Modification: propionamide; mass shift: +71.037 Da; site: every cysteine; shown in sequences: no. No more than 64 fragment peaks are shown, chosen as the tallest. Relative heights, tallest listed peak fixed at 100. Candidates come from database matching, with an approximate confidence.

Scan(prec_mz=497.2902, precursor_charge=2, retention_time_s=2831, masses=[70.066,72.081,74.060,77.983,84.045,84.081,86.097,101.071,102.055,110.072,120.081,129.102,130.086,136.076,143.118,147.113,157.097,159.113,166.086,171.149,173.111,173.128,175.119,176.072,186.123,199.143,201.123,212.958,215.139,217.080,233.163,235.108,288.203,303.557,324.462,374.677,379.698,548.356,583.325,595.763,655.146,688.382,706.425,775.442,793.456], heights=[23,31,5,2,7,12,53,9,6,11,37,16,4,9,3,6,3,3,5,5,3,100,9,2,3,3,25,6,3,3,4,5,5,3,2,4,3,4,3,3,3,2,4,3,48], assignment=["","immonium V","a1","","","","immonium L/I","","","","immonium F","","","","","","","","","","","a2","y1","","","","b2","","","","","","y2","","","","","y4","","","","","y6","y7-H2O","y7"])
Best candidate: TVSGTFLLR, almost certain
Modifications: none | Calculated monoisotopic mass: 992.5655 Da | Error: +0.4 ppm | Bond coverage: 5 of 8 | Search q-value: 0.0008 | Organism: Bos taurus | Neutral mass: 992.566 Da

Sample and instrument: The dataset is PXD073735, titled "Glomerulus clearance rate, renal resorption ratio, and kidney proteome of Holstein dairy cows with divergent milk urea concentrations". The origin of the sample is Bos taurus. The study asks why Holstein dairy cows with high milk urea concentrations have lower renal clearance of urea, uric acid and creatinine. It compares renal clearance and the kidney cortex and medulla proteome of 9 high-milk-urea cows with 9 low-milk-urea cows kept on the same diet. Sample details: strain: German Holstein; material: kidney cortex and medulla; medium: total mixed ration, 15% crude protein. Enzyme used for proteolysis: trypsin. The data come from Q Exactive HF.